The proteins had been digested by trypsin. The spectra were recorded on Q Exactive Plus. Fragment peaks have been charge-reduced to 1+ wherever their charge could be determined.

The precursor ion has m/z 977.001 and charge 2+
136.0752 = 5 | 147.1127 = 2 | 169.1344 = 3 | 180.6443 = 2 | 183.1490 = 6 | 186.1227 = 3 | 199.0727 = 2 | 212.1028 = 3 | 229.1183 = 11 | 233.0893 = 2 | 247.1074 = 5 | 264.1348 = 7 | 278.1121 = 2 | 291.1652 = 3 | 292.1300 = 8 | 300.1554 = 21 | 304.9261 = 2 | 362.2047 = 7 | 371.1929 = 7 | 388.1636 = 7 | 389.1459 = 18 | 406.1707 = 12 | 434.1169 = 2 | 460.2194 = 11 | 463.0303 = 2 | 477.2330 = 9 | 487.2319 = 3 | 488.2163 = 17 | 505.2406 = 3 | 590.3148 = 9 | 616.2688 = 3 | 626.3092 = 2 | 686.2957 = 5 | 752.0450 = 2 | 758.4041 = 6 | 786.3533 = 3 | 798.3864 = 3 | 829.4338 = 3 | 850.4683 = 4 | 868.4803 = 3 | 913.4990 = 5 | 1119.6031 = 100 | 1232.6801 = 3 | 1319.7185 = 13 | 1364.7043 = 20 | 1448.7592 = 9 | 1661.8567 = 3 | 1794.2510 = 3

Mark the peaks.
147.11 (y1); 291.17 (y3); 362.20 (y4); 477.23 (y5); 590.31 (y6); 850.47 (y8); 1119.60 (y11); 1232.68 (y12); 1319.72 (y13); 1448.76 (y14); 1661.86 (y16); 292.13 (b2); 406.17 (b3); 505.24 (b4); 186.12 (y2-H2O); 388.16 (b3-H2O); 389.15 (b3-NH3); 487.23 (b4-H2O); 488.22 (b4-NH3); 616.27 (b5-H2O); 264.13 (a2); 229.12 (int VE); 278.11 (int YN); 300.16 (int LDA); 136.08 (imm Y)

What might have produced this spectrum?
1. QYNVESIPATFILDASGK | 0.99

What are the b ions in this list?
b2, b3 and b4.

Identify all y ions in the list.
y1, y3, y4, y5, y6, y8, y11, y12, y13, y14 and y16.

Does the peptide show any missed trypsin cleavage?
None present.

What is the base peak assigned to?
m/z: 1119.6031 | Ion: y11 | Description: the last 11 residues (PATFILDASGK), charge 1+